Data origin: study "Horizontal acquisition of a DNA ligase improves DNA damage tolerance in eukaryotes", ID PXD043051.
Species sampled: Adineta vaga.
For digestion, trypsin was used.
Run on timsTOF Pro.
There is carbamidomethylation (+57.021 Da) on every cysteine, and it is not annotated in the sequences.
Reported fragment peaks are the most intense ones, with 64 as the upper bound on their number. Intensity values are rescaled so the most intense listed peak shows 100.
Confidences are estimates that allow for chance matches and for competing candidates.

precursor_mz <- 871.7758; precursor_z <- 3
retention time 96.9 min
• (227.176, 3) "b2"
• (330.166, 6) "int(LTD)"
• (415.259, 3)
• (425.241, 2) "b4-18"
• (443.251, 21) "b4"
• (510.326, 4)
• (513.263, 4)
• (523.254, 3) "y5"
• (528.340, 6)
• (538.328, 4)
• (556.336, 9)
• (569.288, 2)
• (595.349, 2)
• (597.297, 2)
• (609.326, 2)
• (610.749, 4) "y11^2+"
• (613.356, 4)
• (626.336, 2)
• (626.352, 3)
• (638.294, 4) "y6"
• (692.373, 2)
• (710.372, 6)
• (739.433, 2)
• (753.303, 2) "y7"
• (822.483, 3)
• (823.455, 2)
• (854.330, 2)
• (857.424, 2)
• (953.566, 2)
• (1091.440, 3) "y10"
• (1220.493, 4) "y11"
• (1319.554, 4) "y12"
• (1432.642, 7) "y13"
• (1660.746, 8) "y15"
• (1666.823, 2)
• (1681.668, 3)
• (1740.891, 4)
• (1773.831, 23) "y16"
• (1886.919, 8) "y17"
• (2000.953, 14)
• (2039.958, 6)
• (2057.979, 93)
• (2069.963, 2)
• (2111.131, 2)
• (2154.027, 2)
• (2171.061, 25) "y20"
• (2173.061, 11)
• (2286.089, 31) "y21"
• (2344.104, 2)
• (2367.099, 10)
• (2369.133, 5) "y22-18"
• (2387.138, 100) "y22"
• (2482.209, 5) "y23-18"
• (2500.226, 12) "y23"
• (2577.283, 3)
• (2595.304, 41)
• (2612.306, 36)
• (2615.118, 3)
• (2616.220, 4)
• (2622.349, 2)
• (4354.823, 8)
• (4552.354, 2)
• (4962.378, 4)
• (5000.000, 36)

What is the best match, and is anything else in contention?
LLTDVGKLLDILVENHSDDASSMK
Confidence: 0.90

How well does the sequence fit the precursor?
Taking 871.7862 as the calculated m/z, the error equals -11.9 ppm.